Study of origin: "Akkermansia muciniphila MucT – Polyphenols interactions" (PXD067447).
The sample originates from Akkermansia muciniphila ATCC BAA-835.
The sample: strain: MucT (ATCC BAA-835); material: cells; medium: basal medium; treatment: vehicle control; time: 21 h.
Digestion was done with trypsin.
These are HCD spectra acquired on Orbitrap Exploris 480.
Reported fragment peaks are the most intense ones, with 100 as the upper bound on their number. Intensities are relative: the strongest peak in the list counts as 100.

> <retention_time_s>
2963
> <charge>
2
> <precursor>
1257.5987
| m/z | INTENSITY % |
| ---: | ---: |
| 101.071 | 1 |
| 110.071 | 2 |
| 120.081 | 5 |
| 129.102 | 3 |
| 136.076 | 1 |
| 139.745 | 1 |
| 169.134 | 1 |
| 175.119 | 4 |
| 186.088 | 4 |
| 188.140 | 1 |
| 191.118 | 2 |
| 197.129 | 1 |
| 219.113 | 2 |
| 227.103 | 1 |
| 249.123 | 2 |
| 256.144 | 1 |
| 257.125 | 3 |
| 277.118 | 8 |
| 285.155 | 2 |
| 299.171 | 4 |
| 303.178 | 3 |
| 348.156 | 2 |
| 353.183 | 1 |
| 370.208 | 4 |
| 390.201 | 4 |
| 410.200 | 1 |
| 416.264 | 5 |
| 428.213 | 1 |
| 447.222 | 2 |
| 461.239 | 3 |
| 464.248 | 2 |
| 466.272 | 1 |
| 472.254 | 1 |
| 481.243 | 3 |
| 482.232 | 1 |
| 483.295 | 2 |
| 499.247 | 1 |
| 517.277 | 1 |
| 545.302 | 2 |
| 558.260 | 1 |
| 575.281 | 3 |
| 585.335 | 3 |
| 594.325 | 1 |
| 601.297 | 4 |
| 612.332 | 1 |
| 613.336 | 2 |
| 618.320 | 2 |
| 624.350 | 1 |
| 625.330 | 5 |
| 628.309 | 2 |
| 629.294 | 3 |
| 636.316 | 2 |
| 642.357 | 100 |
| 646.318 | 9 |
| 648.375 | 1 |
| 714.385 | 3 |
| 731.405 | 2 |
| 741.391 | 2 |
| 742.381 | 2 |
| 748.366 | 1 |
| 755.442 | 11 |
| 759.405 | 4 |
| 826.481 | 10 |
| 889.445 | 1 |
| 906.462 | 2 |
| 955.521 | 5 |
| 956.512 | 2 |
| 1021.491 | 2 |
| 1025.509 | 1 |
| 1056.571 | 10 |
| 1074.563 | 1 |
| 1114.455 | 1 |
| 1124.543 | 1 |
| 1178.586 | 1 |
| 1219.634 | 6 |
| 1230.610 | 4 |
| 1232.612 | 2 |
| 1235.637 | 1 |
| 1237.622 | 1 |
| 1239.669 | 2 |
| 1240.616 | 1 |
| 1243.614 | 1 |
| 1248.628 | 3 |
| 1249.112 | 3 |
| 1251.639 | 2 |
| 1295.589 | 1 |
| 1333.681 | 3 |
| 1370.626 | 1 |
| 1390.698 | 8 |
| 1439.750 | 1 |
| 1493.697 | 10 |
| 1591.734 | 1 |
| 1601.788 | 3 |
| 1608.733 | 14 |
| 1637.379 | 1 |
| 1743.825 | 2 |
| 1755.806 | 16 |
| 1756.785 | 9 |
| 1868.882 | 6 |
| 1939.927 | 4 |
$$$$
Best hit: FELGQALFDCGNYTEAIPELQR (99%)
Mods: none
Molecular formula: C112H168N28O36S
Calculated mass: 2513.1897 Da
Matched intensity: 75%
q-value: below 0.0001
Source protein: Tetratricopeptide repeat protein (Amuc_1443, B2UKZ2)
Position in protein: 346-367
Residues whose order the peaks leave open: F1-E2
Labelled peaks: 642.36 [y5], 1755.81 [y15], 1608.73 [y14], 755.44 [y6], 826.48 [y7], 1493.70 [y13], 1056.57 [y9], 646.32 [b6], 1390.70 [y12], 277.12 [b2], 1868.88 [y16], 1219.63 [y10], 955.52 [y8], 416.26 [y3], 120.08 [Imm-F], 625.33 [y5-17], 759.41 [b7], 175.12 [y1], 299.17 [LGQ internal], 370.21 [LGQA internal], 186.09 [GQ internal], 1939.93 [y17], 390.20 [b3], 303.18 [y2], 575.28 [b5], 629.29 [b6-17], 1333.68 [y11], 257.13 [GQA internal], 249.12 [a2], 742.38 [b7-17], 906.46 [b8], 447.22 [b4], 628.31 [b6-18], 618.32 [a6], 731.41 [a7], 545.30 [y4], 741.39 [b7-18], 1021.49 [b9], 624.35 [y5-18], 558.26 [b5-17], 136.08 [Imm-Y], 227.10 [PE internal], 428.21 [ELGQ internal], 1295.59 [b12], 889.45 [b8-17], 101.07 [Imm-Q]